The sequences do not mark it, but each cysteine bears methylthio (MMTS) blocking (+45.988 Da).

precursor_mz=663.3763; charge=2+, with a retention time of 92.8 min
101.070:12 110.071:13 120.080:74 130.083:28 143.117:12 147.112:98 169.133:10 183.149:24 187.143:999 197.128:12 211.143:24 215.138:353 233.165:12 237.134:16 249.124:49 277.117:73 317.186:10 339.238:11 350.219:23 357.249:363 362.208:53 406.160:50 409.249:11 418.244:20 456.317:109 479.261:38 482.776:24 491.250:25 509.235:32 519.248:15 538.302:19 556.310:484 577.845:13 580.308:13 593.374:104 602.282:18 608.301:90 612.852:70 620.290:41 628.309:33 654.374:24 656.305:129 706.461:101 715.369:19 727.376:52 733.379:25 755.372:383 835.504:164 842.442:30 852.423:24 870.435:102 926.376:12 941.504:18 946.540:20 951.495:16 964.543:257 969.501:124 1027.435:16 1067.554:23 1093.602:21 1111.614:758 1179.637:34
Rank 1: TIFEELHVPIK
Confidence: confident
Alternative assignments: -
Elemental formula: C63H100N14O17; Calculated mass: 1324.7391 Da; Error: -0.8 ppm; Matched intensity: 85%; Source protein: Isopropylmalate dehydrogenase-like domain-containing protein (POCTA_138.1.T0350161, A0A8S1U405); Order not shown by the fragments: P9-I10
Interpreted peaks: y1 = 147.112; y3 = 357.249; y4 = 456.317; y5 = 593.374; y6 = 706.461; y7 = 835.504; y8 = 964.543; y8++ = 482.776; y9 = 1111.614; y9++ = 556.310; y10++ = 612.852; b2 = 215.138; b3 = 362.208; b4 = 491.250; b5 = 620.290; b6 = 733.379; b7 = 870.435; b8 = 969.501; b10 = 1179.637; y3-H2O = 339.238; y7-H2O++ = 409.249; y8-H2O = 946.540; y9-H2O = 1093.602; b2-H2O = 197.128; b5-H2O = 602.282; b6-H2O = 715.369; b7-H2O = 852.423; b8-H2O = 951.495; a2 = 187.143; a7 = 842.442; a8 = 941.504; parent-H2O++ = 654.374; int. PI-CO = 183.149; int. PI = 211.143; int. HV = 237.134; int. FE-CO = 249.124; int. FE = 277.117; int. LHV = 350.219; int. FEE = 406.160; int. ELHV = 479.261; int. EELH = 509.235; imm H = 110.071; imm F = 120.080

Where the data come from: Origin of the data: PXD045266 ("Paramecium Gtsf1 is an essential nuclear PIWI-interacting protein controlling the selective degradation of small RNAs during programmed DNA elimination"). The sample is from Paramecium triaurelia. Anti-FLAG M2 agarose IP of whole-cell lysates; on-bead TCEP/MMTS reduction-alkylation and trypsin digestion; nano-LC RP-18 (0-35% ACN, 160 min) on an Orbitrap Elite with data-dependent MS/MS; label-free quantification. Experimental condition: strain: 51; material: whole cells; time: about 1.5 h before onset of autogamy; extract: anti-FLAG immunoprecipitation. Digested with trypsin. What were the spectra measured on? LTQ Orbitrap Elite.